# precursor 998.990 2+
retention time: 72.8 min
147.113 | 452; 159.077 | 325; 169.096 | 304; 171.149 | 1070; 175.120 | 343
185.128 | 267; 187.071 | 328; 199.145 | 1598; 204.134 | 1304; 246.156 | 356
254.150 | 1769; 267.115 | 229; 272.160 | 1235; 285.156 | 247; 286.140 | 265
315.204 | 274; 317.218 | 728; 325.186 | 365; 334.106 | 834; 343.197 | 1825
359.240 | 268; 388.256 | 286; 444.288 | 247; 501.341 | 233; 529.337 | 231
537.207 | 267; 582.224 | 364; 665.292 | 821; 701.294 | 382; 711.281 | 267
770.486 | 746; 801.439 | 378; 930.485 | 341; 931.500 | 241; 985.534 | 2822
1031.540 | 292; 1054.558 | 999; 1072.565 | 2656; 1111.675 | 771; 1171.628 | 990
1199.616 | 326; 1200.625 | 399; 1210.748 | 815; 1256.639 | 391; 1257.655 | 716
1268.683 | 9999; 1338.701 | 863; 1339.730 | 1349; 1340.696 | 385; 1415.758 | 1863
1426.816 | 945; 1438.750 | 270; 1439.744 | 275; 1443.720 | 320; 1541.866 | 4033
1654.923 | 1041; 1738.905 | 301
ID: FTGEM(ox)FPVSPETEAVIAR (confidence 0.99)
PTMs: oxidation on M5
Monoisotopic mass: 1995.9612 Da
Cleavages seen: 8 of 17
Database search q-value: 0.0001
Residues whose order the peaks leave open: F1-M5, P10-V15
Fragment assignments: 1268.683: y12+ | 985.534: y9+ | 1072.565: y10+ | 1415.758: y13+ | 1054.558: y10-H2O+ | 1171.628: y11+ | 334.106: internal GEM(ox) | 665.292: b6-CH4SO+ | 582.224: b5+ | 246.156: y2+ | 175.120: y1+ | 187.071: internal GE | 159.077: internal TG | 359.240: y3+ | 711.281: b6-H2O+ | 185.128: internal IA
Probably co-isolated: VVVNAGERVEVGEVIADGPATENGELALGK [z=3] - 147.113: y1+ | 199.145: b2+ | 204.134: y2+ | 317.218: y3+ | 388.256: y4+ | 501.341: y5+ | 930.485: y9+ | 1031.540: y10+ | 1338.701: b13+

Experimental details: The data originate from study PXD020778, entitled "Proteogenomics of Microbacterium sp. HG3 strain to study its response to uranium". Taxonomy: Microbacterium sp. Conditions of this sample: strain: HG3. Proteins were cut into peptides with trypsin. Recorded on Q Exactive HF.